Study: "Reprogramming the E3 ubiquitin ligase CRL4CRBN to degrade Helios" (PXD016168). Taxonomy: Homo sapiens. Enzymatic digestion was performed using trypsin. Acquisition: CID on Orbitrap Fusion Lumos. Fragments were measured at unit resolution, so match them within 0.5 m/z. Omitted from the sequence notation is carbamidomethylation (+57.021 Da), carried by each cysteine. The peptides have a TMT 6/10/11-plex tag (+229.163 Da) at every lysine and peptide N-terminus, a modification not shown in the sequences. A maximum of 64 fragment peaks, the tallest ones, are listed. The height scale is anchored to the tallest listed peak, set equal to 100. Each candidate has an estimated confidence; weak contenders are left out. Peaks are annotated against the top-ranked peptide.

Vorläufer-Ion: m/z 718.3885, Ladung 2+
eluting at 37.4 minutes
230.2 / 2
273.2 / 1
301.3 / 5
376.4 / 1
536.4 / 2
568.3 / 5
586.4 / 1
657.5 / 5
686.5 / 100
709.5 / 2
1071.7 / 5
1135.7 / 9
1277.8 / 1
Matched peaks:
ion	m/z
a1	273.2
b1	301.3
y1	376.4
b4	586.4
prec-H2O^2	709.5
y8	1135.7
Best match: APGMEPTM(ox)K, likely; else APGM(ox)EPTMK, unlikely
From protein: CCR4-NOT transcription complex subunit 2 (CNOT2, Q9NZN8); Protein positions: 482-490; Organism: Homo sapiens; Measured neutral mass: 1434.762 Da